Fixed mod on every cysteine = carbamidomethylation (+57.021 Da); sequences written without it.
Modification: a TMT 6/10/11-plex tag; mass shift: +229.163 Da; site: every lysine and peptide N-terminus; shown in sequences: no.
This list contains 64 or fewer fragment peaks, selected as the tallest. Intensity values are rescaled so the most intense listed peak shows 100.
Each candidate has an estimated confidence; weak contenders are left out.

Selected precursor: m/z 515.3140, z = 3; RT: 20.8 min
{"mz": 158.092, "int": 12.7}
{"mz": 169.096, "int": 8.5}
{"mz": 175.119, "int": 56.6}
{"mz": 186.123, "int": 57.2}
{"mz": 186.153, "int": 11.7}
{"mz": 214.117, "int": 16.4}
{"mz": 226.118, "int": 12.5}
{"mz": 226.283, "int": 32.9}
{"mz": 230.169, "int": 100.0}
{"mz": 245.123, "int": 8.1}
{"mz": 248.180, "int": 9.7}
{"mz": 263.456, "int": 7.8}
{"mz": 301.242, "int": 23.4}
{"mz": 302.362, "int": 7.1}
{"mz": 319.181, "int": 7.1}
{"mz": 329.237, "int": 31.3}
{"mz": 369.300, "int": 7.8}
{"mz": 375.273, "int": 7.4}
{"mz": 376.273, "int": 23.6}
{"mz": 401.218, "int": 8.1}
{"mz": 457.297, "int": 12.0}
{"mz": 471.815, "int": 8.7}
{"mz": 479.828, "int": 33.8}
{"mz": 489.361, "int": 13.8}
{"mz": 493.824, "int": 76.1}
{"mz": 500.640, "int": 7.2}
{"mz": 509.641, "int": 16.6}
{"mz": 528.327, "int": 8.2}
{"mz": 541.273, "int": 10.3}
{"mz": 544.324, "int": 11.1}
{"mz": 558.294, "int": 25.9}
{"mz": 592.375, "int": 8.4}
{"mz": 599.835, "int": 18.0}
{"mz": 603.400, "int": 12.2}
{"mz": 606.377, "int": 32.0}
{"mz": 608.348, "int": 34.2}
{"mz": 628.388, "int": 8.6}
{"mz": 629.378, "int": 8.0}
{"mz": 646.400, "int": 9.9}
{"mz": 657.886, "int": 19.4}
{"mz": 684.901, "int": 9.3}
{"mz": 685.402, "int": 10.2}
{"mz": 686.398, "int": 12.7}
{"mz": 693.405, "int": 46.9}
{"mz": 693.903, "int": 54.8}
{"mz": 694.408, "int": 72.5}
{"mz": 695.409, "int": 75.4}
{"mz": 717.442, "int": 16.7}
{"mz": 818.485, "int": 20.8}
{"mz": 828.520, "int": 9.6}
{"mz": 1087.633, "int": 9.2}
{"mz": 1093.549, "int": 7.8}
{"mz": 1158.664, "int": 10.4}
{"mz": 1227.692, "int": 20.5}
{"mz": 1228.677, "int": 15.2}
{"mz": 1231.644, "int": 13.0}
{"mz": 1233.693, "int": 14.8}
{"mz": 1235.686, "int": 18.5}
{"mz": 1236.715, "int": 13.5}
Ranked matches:
1. VQATKPQASR (confident, 99%)
Mods: only the fixed ones; Formula: C61[13C]8H120N18[15N]2O19; Monoisotopic mass: 1542.9248 Da; Error: -3.0 ppm; Explained intensity: 39%; Bonds covered: 7 of 9; Source protein: pre-rRNA 2'-O-ribose RNA methyltransferase FTSJ3 (FTSJ3, Q8IY81); Protein positions: 178-187; Precursor neutral mass: 1542.920 Da
Annotation:
m/z 158.09: y1-NH3
m/z 175.12: y1
m/z 230.17: tag ion
m/z 245.12: y2-NH3
m/z 301.24: a1
m/z 329.24: b1
m/z 457.30: b2
m/z 493.82: b5++
m/z 509.64: precursor-NH3+++
m/z 528.33: b3
m/z 541.27: y5-NH3
m/z 544.32: y8++
m/z 558.29: y5
m/z 599.84: y9-NH3++
m/z 606.38: b7++
m/z 608.35: y9++
m/z 629.38: b4
m/z 685.40: b9++
m/z 1087.63: y8

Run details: Organism: Homo sapiens. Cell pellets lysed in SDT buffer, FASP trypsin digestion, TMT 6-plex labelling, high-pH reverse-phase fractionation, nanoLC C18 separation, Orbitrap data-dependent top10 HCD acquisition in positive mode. Recorded for this sample: strain: SaOS-2; material: osteosarcoma cells; tmt mix: MST4 overexpression and empty vector control, three replicates each. The proteins were cleaved with trypsin. Instrument and fragmentation method: Orbitrap Fusion, HCD.